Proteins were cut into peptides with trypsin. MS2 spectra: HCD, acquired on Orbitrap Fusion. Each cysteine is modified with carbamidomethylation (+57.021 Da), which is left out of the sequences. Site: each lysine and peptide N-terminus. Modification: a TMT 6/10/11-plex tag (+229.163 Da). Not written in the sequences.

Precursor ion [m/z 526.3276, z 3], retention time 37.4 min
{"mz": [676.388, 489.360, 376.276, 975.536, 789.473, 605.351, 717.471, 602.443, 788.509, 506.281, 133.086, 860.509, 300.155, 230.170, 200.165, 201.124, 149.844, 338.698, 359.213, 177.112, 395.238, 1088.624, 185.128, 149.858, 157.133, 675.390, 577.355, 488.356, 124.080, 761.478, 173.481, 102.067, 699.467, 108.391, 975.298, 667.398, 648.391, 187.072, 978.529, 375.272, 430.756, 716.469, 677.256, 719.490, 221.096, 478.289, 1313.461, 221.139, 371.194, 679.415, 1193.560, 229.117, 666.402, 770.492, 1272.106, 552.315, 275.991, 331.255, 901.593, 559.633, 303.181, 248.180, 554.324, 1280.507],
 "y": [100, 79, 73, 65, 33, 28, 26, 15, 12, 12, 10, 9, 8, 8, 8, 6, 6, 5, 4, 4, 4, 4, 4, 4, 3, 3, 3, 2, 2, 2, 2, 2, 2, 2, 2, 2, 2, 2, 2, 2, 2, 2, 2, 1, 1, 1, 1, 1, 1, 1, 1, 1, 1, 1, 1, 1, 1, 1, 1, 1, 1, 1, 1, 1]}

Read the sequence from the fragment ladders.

With m/z 526.3276 and charge 3+, the precursor has a neutral mass of 1575.961 Da.

y series, reading in from the C-terminus, initial value water plus a proton (19.018):
y1 376.276: +357.258 = K(+229.16)
y2 489.360: +113.084 = L/I
y3 602.443: +113.083 = L/I
y4 717.471: +115.028 = D
y5 788.509: +71.038 = A
y6 901.593: +113.084 = L/I
Taking the last y ion from MH+ leaves 675.38 = an unread stretch

b ladder, read from the N-terminal end, beginning with a proton (1.007):
b1 359.213: +358.206 = E with the terminal +229.16
b2 506.281: +147.068 = F
b3 605.351: +99.070 = V
b4 676.388: +71.037 = A
b5 789.473: +113.085 = L/I
b6 860.509: +71.036 = A
b7 975.536: +115.027 = D
b8 1088.624: +113.088 = L/I
Remainder from the last b ion to MH+ minus water: 470.33 = perhaps K(+229.16) + L/I (order unknown)

This spectrum was matched to EFVALADLLK, which has a computed mass of 1575.964 Da. Note that the steps do not separate L from I.

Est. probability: 0.99
Identified fragments: 157.133: AL-CO internal, 185.128: AL internal, 187.072: AD internal, 201.124: DL-CO internal, 229.117: DL internal, 230.170: whole tag, 300.155: LAD internal, 359.213: b1, 371.194: ALAD internal, 376.276: y1, 478.289: a2, 489.360: y2, 506.281: b2, 577.355: a3, 602.443: y3, 605.351: b3, 648.391: a4, 676.388: b4, 699.467: y4-H2O, 717.471: y4, 761.478: a5, 770.492: y5-H2O, 788.509: y5, 789.473: b5, 860.509: b6, 901.593: y6, 975.536: b7, 1088.624: b8